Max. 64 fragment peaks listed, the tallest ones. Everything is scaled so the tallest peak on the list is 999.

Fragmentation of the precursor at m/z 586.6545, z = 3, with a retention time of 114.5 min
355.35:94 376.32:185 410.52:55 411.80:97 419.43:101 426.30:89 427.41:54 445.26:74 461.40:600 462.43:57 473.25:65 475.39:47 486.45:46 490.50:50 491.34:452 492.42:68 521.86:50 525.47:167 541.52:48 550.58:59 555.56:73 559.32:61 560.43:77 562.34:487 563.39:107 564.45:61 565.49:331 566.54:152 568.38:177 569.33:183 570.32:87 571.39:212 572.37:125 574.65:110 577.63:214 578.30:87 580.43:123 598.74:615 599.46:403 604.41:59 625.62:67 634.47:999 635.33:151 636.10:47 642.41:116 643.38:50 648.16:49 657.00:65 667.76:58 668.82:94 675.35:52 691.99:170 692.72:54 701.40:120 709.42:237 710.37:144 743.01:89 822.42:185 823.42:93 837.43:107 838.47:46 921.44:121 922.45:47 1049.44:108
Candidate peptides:
  (tmt)-STGEAFVQFAS(fo)K(tmt), fairly high, 90%
Modifications: a TMT 6/10/11-plex tag on the N-terminus, formylation on S11 and a TMT 6/10/11-plex tag on K12
Calculated mass: 1756.9401 Da
Error: +0.9 ppm
Matched intensity: 58%
Bond coverage: 9 of 11
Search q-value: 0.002
Source protein: Heterogeneous nuclear ribonucleoprotein H3 (HNRNPH3, P31942)
Species: Homo sapiens
What each peak is: 634.47 = b10^2, 598.74 = b9^2, 461.40 = b7^2, 562.34 = y3, 491.34 = y2, 709.42 = y4, 376.32 = y1, 822.42 = b6, 691.99 = b11^2, 525.47 = b8^2, 921.44 = b7, 642.41 = y9^2, 1049.44 = b8, 563.39 = y3+i, 837.43 = y5, 419.43 = y5^2, 411.80 = b6^2, 355.35 = y4^2, 823.42 = b6+i, 578.30 = y8^2, 492.42 = y2+i, 473.25 = y2-H2O, 604.41 = b4, 675.35 = b5, 922.45 = b7+i, 475.39 = b3, 838.47 = y5+i

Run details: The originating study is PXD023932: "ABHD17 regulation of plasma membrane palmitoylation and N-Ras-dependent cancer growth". Material from Homo sapiens was analysed. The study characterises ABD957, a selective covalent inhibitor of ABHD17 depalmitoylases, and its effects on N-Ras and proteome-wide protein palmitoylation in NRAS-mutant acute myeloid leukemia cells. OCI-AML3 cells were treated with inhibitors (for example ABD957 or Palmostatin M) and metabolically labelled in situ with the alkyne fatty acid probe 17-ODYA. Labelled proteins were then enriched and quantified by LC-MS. Sample conditions: strain: OCI-AML3; material: cells. Digestion enzyme: trypsin. Fragmentation | CID. Low-resolution MS/MS; allow 0.5 m/z on fragment masses.